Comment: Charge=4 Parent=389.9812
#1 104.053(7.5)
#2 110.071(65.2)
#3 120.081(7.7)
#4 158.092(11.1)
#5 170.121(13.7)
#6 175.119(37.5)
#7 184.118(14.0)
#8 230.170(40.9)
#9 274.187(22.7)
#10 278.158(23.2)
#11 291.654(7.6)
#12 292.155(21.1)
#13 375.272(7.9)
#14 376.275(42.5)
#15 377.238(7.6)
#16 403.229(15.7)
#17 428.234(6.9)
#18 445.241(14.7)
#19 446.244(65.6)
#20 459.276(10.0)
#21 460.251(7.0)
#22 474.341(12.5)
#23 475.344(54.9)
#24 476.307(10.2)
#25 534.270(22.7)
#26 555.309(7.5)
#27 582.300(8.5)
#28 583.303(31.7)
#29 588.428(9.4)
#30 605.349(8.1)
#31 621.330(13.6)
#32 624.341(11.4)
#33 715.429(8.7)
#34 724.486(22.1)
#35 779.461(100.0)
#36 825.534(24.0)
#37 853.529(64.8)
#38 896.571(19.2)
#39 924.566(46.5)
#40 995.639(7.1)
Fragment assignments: 104.053 = imm(M), 110.071 = imm(H), 158.092 = y1-NH3, 175.119 = y1, 184.118 = b1²⁺, 230.170 = cleaved tag, 274.187 = y2, 403.229 = y3, 534.270 = y4, 724.486 = b2, 825.534 = a3, 853.529 = b3, 896.571 = a4, 924.566 = b4
Possible peptides:
1. (tmt)-HK(tmt)EAVMEVR (confidence 99%)
Precursor error: +3.0 ppm
Explained intensity: 44%
Backbone bonds with an ion: 8 of 8
Protein: Sec1 family domain-containing protein 2 (SCFD2, Q8WU76)
Location: 352-360
Observed mass: 1555.896 Da
Residues the ladder does not order: none

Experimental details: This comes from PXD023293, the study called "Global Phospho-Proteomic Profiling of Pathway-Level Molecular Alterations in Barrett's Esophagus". The sample was obtained from Homo sapiens. Experimental condition: material: esophageal biopsy; multiplexed: Barrett's esophagus, paired adjacent normal and non-Barrett's control biopsies. The digestion used trypsin. Data acquired on Q Exactive HF-X. These are deconvoluted peaks, so an ion of higher charge, the precursor included, can appear at its 1+ m/z.